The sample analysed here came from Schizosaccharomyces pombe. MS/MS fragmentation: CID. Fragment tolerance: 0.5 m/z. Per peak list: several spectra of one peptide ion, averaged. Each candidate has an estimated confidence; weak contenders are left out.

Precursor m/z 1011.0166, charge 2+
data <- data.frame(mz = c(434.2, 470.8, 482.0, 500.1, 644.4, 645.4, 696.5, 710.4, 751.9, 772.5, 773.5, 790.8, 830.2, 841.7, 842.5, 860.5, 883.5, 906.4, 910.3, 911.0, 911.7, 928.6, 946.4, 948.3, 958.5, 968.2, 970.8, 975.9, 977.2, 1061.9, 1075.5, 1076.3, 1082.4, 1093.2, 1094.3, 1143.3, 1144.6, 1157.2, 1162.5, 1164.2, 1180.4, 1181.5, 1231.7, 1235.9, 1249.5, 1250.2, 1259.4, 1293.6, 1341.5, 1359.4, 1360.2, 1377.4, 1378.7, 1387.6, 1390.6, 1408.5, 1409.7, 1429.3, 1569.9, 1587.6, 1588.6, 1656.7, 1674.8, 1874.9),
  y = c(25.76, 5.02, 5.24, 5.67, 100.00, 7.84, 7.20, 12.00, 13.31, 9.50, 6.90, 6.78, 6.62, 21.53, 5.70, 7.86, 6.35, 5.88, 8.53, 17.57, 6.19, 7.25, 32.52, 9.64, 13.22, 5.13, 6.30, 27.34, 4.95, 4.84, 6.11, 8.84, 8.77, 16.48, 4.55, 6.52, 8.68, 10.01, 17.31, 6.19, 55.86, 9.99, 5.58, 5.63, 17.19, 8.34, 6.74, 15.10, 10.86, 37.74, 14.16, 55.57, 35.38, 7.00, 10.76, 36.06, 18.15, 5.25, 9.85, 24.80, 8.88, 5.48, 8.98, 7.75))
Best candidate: EAWLIDISM(ox)SSQPISSLK, probability 99%
Elemental formula: C89H145N21O30S; Theoretical neutral mass: 2020.0187 Da; Bonds covered: 12 of 17; Source protein: Probable metalloprotease arx1 (arx1, O60180); Location: 263-280; Taxon: Schizosaccharomyces pombe
Matched peaks:
- y6, 644.4
- y11, 1180.4
- b12, 1377.4
- b12-H2O, 1359.4
- y13, 1408.5
- y9, 946.4
- y4, 434.2
- b14, 1587.6
- y13 isotope, 1409.7
- y16++, 911.0
- b10, 1162.5
- b11, 1249.5
- y10, 1093.2
- y12, 1293.6
- b6-H2O, 710.4
- y13-H2O, 1390.6
- y11 isotope, 1181.5
- y7, 772.5
- b15, 1674.8
- b14 isotope, 1588.6
- y10-NH3, 1076.3
- b10-H2O, 1144.6
- b8-H2O, 910.3
- y6 isotope, 645.4
- b4, 500.1
- b15-H2O, 1656.7
- b4-H2O, 482.0
- y10 isotope, 1094.3